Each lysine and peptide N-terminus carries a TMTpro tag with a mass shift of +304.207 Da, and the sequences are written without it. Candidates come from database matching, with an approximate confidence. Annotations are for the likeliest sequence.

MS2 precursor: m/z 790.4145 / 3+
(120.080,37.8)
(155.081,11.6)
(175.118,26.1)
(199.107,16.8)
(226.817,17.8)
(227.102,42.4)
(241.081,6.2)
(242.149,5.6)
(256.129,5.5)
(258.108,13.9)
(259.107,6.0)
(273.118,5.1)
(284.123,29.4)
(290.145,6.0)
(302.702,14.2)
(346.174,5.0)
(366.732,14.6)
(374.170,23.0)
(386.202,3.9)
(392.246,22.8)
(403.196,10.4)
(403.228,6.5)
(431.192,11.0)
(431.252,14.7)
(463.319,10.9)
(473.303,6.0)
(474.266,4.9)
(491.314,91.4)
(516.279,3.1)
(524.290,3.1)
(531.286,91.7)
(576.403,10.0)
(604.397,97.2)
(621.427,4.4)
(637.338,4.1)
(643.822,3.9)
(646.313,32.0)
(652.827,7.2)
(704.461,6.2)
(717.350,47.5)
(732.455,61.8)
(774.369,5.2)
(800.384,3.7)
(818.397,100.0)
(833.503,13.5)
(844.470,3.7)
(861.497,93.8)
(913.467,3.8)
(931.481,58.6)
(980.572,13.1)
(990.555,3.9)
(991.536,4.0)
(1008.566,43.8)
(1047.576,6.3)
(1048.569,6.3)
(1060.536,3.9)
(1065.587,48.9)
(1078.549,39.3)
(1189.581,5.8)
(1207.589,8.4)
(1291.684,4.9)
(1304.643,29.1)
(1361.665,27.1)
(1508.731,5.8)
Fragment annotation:
m/z 120.08: immonium F
m/z 155.08: internal-GP
m/z 175.12: y1
m/z 199.11: internal-PE-CO
m/z 227.10: internal-PE
m/z 242.15: internal-IQ
m/z 258.11: internal-QE
m/z 273.12: y2-NH3
m/z 284.12: internal-GPE
m/z 290.15: y2
m/z 374.17: internal-PEF
m/z 386.20: y3-NH3
m/z 392.25: b1
m/z 403.23: y3
m/z 431.19: internal-EFGP
m/z 463.32: a2
m/z 473.30: b2-H2O
m/z 474.27: y4
m/z 491.31: b2
m/z 531.29: y5
m/z 576.40: a3
m/z 604.40: b3
m/z 643.82: y12-H2O²⁺
m/z 646.31: y6
m/z 652.83: y12²⁺
m/z 704.46: a4
m/z 717.35: y7
m/z 732.46: b4
m/z 800.38: y8-H2O
m/z 818.40: y8
m/z 833.50: a5
m/z 844.47: b5-NH3
m/z 861.50: b5
m/z 913.47: y9-H2O
m/z 931.48: y9
m/z 980.57: a6
m/z 990.56: b6-H2O
m/z 991.54: b6-NH3
m/z 1008.57: b6
m/z 1047.58: b7-H2O
m/z 1048.57: b7-NH3
m/z 1060.54: y10-H2O
m/z 1065.59: b7
m/z 1078.55: y10
m/z 1189.58: y11-H2O
m/z 1207.59: y11
m/z 1291.68: b9
m/z 1304.64: y12
m/z 1361.67: y13
m/z 1508.73: y14
Best hit: SVIQEFGPEFLTADGALDR
P(correct): 0.99
Not ruled out: none
Molecular formula: C100[13C]7H166N24[15N]2O34 | Explained intensity: 92% | Bond coverage: 18 of 18 | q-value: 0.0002 | Source protein: Dephospho-CoA kinase (coaE, Q6MIK8) | Residues: 48-66 | Organism: Bdellovibrio bacteriovorus | Neutral mass: 2368.222 Da | Residues the ladder does not order: none

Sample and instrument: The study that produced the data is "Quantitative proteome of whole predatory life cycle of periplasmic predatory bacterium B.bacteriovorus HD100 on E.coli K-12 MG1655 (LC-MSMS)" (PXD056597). The sample material stems from Bdellovibrio bacteriovorus HD100. Recorded for this sample: strain: HD100 and K-12 MG1655; material: cell pellet; genotype: wild type; medium: Ca/HEPES buffer. Enzyme: trypsin. These spectra were measured on Orbitrap Fusion Lumos.